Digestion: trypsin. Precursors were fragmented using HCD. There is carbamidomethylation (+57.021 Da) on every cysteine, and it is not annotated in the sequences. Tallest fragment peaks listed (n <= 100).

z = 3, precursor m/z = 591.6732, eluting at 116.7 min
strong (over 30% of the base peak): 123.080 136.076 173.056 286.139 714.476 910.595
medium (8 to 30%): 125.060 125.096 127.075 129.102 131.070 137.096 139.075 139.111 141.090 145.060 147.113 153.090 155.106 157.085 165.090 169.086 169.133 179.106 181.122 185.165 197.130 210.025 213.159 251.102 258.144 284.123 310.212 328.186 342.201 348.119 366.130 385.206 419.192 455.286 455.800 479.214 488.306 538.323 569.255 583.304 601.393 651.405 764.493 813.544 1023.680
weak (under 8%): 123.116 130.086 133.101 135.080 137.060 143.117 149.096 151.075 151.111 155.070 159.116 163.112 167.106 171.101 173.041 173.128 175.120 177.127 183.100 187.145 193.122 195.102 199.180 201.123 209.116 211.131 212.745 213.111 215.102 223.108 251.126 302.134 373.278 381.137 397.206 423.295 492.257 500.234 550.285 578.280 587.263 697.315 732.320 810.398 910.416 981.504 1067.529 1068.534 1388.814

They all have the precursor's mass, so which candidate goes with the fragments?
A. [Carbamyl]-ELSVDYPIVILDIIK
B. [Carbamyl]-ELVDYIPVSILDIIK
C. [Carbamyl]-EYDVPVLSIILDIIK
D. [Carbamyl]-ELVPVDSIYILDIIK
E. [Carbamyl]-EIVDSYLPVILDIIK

[Carbamyl]-EIVDSYLPVILDIIK, option E.

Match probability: 0.99
Annotated peaks:
- y8, 910.595
- b1, 173.056
- b2, 286.139
- y6, 714.476
- immonium Y, 136.076
- internal-PVILD, 538.323
- b3, 385.206
- y8^2, 455.800
- internal-PV-CO, 169.133
- internal-PVILDI, 651.405
- internal-DSY-H2O, 348.119
- a1, 145.060
- y5, 601.393
- internal-PV, 197.130
- internal-DSY, 366.130
- b5-H2O, 569.255
- internal-ILD, 342.201
- internal-IVD, 328.186
- y7, 813.544
- y1, 147.113
- y1-H2O, 129.102
- y4, 488.306
- internal-ILDI, 455.286
- internal-LPV, 310.212
- internal-IV-CO, 185.165
- a2, 258.144
- y9, 1023.680
- internal-SY, 251.102
- internal-VDS-H2O, 284.123
- internal-IV, 213.159
- internal-DSYL, 479.214
- internal-VD, 215.102
- b5, 587.263
- y1-NH3, 130.086
- internal-VDS, 302.134
- b6-H2O, 732.320
- y3, 373.278
- internal-LPVI, 423.295
- y12, 1388.814
- b4, 500.234
- internal-SY-CO, 223.108
- y3^2, 187.145